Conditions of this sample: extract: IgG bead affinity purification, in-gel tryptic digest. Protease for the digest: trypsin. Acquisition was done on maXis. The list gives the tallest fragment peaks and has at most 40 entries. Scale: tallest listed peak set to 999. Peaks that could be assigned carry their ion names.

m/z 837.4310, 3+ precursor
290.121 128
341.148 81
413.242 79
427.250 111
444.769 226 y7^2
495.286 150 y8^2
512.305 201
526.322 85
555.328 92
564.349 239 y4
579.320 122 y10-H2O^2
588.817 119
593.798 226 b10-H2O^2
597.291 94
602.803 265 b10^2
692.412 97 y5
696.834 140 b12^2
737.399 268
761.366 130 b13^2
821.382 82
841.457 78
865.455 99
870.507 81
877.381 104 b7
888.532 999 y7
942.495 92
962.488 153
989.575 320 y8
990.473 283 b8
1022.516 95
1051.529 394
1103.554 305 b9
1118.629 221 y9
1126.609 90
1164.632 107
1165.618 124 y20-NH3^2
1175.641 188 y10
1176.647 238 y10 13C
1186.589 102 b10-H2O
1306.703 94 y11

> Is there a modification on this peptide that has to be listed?
No, none to report.

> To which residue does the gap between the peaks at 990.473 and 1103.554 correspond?
The spacing comes out at 113.081. That corresponds to leucine or isoleucine (L/I), residue mass 113.084.

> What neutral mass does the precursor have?
It comes to 2509.271 Da, via (m/z − 1.00728) × 3.

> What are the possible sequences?
YSQHFVDLLTMGETPVQYLLR
P(correct): 99%

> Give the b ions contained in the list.
b7, b8, b9, b10, b12 and b13.

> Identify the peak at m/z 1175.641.
m/z 1175.641 = y10; the last 10 residues (GETPVQYLLR), charge 1+.

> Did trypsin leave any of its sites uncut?
There are none.

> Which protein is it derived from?
ABC transporter F family member 4 (ABCF4, Q9M1H3), residues 565 to 585; it is shared, with other genes numbering 1.